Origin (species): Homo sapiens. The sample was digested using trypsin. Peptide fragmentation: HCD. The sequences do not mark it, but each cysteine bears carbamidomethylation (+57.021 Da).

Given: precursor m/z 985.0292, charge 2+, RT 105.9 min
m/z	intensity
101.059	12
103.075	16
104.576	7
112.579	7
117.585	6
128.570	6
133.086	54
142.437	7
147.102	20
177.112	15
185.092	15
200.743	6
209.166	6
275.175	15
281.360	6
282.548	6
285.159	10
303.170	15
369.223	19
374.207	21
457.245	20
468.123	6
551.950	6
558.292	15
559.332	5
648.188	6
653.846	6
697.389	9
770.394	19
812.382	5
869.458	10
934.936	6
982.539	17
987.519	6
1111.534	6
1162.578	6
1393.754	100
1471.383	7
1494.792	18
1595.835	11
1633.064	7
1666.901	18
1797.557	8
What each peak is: {"369.223": "y3", "770.394": "y6", "869.458": "y7", "982.539": "y8", "1393.754": "y12", "697.389": "y12++", "1494.792": "y13", "1595.835": "y14", "1666.901": "y15", "303.170": "b2", "374.207": "b3", "987.519": "b9", "285.159": "b2-H2O", "457.245": "b4-H2O", "558.292": "b5-H2O", "275.175": "a2"}
Leading candidate: (ac)-FLATTPNSLLVSWQPPR - very strong, 99%
PTMs: acetylation on the N-terminus
Cleavages seen: 8 of 16
Protein match: Fibronectin (FN1, P02751)
Protein's organism: Homo sapiens
Measured neutral mass: 1968.044 Da
Residues whose order the peaks leave open: F1-L2, P6-L9, S12-Q14, P15-R17